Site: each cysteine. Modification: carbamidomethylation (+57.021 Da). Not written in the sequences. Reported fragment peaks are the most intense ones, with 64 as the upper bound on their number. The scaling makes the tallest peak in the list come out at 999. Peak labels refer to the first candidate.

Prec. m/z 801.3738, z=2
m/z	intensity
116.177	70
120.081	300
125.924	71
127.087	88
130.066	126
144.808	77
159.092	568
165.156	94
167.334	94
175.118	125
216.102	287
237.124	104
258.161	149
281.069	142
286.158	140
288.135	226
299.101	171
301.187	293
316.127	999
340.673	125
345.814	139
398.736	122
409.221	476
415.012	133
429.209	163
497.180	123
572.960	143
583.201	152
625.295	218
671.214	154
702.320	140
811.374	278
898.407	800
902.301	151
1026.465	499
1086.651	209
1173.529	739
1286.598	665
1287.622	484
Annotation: 175.118 -> y1+ | 409.221 -> y3+ | 625.295 -> y5+ | 811.374 -> y6+ | 898.407 -> y7+ | 1026.465 -> y8+ | 1173.529 -> y9+ | 1286.598 -> y10+ | 316.127 -> b2+ | 429.209 -> b3+ | 288.135 -> a2+ | 120.081 -> immonium F | 159.092 -> immonium W
Assignment: WELFQSWTDFSR
Reliability: 99%
Could also be: nothing close
Elemental formula: C76H100N18O21; Error: +1.3 ppm; Share of listed intensity explained: 60%; Protein: Myb/SANT-like DNA-binding domain-containing protein 2 (MSANTD2, Q6P1R3); Residues: 295-306; Measured neutral mass: 1600.733 Da

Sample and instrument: Taxon: Homo sapiens. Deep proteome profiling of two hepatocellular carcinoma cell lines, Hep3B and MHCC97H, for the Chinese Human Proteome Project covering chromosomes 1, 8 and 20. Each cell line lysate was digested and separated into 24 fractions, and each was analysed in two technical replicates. Recorded for this sample: run type: fraction series; strain: MHCC97H; material: cells; health: hepatocellular carcinoma; method: Q Exactive, data-dependent LC-MS/MS; fraction: fraction 17. The method of fragmentation was HCD.